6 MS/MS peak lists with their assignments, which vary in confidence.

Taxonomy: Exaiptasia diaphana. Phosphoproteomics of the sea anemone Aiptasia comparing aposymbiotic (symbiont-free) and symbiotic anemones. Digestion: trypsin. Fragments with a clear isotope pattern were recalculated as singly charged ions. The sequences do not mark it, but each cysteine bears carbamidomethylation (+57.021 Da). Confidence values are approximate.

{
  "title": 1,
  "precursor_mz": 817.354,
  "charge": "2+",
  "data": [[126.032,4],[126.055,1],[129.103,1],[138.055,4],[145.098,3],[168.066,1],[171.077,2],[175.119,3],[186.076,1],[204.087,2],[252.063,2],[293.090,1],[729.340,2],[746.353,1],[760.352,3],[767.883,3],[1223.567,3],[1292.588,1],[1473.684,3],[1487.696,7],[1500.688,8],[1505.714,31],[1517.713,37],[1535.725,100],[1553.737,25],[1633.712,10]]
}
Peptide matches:
1. RSS[Phospho]TENLNASMTSR, probability 40%
2. RS[Phospho]STENLNASMTSR, probability 15%
These differ only in where the modification sits.
Precursor neutral mass: 1632.693 Da
Peaks accounted for (first sequence):
| m/z | ion |
|---|---|
| 175.119 | y1 |
| 1223.567 | y11 |
| 1292.588 | y12-H3PO4 |

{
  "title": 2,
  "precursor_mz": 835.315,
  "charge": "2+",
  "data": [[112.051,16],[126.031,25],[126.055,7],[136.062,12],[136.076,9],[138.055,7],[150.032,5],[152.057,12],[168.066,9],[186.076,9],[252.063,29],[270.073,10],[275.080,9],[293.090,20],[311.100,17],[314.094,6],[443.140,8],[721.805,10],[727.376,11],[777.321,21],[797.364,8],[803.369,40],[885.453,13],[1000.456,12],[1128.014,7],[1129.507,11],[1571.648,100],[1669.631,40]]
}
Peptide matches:
1. [Acetyl]-SDS[Phospho]EEDSASDHQLK, probability 60%
2. [Acetyl]-S[Phospho]DSEEDSASDHQLK, probability 30%
These differ only in where the modification sits.
Protein's organism: Exaiptasia diaphana | Precursor neutral mass: 1668.615 Da
Peaks accounted for (first sequence):
| m/z | ion |
|---|---|
| 314.094 | b3-H3PO4 |
| 443.140 | b4-H3PO4 |
| 721.805 | y13-H3PO4++ |
| 727.376 | y6 |
| 885.453 | y8 |
| 1000.456 | y9 |
| 1129.507 | y10 |
| 1669.631 | precursor |

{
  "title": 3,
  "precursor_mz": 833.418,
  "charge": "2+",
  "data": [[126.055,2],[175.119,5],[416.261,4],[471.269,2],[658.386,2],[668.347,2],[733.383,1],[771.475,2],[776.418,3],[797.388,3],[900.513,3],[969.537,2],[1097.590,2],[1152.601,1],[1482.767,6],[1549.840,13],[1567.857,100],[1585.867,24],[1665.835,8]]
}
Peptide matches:
1. ISNRQS[Phospho]EILEQLR, probability 90%
Theoretical neutral mass: 1664.8247 Da | Bond coverage: 6 of 12 | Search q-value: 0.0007 | Precursor neutral mass: 1664.821 Da | Residues the ladder does not order: I1-R4, Q5-S6, L9-E10, Q11-L12
Peaks accounted for:
| m/z | ion |
|---|---|
| 175.119 | y1 |
| 416.261 | y3 |
| 471.269 | b4 |
| 658.386 | y5 |
| 668.347 | b6-H3PO4 |
| 771.475 | y6 |
| 797.388 | b7-H3PO4 |
| 900.513 | y7 |
| 969.537 | y8-H3PO4 |
| 1097.590 | y9-H3PO4 |
| 1152.601 | b10-H3PO4 |
| 1665.835 | precursor |

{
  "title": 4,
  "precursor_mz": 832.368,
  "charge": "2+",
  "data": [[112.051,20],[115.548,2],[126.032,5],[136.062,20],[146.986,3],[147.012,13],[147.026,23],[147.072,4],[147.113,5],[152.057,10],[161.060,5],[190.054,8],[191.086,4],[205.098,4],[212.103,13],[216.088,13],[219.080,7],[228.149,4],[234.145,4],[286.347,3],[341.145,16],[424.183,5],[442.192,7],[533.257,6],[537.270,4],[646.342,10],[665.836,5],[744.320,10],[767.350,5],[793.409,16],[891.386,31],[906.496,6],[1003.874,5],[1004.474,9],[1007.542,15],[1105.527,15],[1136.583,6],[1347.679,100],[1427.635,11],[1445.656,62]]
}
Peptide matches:
1. MSPNETLFLES[Phospho]TSK, probability 65%
2. MSPNETLFLEST[Phospho]SK, probability 30%
These differ only in where the modification sits.
Protein's organism: Exaiptasia diaphana | Precursor neutral mass: 1662.721 Da
Peaks accounted for (first sequence):
| m/z | ion |
|---|---|
| 147.113 | y1 |
| 191.086 | a2 |
| 212.103 | PN internal |
| 219.080 | b2 |
| 234.145 | y2 |
| 341.145 | PNE internal |
| 442.192 | PNET internal |
| 533.257 | y5-H3PO4 |
| 646.342 | y6-H3PO4 |
| 744.320 | y6 |
| 793.409 | y7-H3PO4 |
| 891.386 | y7 |
| 906.496 | y8-H3PO4 |
| 1004.474 | y8 |
| 1007.542 | y9-H3PO4 |
| 1105.527 | y9 |
| 1136.583 | y10-H3PO4 |
| 1347.679 | y12-H3PO4 |
| 1427.635 | y12-H2O |
| 1445.656 | y12 |

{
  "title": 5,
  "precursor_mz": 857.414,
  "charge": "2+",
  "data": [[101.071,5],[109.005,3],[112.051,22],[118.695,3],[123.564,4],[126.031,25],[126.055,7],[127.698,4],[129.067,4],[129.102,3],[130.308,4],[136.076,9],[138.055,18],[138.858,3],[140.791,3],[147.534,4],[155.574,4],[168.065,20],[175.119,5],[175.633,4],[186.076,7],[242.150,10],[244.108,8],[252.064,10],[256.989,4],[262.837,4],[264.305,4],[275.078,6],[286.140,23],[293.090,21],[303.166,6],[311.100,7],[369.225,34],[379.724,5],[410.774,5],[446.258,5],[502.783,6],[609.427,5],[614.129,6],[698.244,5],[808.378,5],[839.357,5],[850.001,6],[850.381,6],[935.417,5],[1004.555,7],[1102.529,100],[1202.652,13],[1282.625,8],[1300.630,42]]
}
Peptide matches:
1. GDLQPTPPVSVSS[Phospho]PPR, probability 70%
2. GDLQPTPPVSVS[Phospho]SPPR, probability 10%
3. GDLQPTPPVS[Phospho]VSSPPR, probability 10%
These differ only in where the modification sits.
Precursor neutral mass: 1712.813 Da
Peaks accounted for (first sequence):
| m/z | ion |
|---|---|
| 101.071 | Imm-Q |
| 175.119 | y1 |
| 242.150 | LQ internal |
| 286.140 | b3 |
| 369.225 | y3 |
| 502.783 | y10-H3PO4++ |
| 1004.555 | y10-H3PO4 |
| 1102.529 | y10 |
| 1202.652 | y12-H3PO4 |
| 1282.625 | y12-H2O |
| 1300.630 | y12 |

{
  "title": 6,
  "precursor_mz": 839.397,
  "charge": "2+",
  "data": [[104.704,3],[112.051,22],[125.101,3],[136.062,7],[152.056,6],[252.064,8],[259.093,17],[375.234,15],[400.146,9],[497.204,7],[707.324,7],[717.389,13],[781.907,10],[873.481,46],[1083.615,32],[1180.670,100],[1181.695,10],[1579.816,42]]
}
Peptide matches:
1. SDQS[Phospho]PPLGVDNISLR, probability 75%
2. S[Phospho]DQSPPLGVDNISLR, probability 15%
These differ only in where the modification sits.
Protein's organism: Exaiptasia diaphana | Precursor neutral mass: 1676.779 Da
Peaks accounted for (first sequence):
| m/z | ion |
|---|---|
| 375.234 | y3 |
| 400.146 | b4-H3PO4 |
| 497.204 | b5-H3PO4 |
| 717.389 | y6 |
| 873.481 | y8 |
| 1083.615 | y10 |
| 1180.670 | y11 |